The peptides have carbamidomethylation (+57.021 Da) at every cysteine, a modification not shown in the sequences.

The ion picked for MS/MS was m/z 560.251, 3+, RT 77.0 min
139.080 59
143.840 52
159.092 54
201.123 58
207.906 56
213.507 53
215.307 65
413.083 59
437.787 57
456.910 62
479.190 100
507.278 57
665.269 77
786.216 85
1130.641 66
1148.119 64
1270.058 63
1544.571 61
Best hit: ADSQVEEAAIWGCDK
Chance of being right: 60%
Could also be: none close
Neutral mass: 1677.731 Da
Marked peaks:
- 159.09: Imm-W
- 479.19: y4
- 665.27: y5

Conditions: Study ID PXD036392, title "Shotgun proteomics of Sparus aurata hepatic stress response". Sample source (organism): Sparus aurata. The sample: material: liver; trial: net handling; time: 45 days. Cleavage enzyme: trypsin. Data acquired on Q Exactive.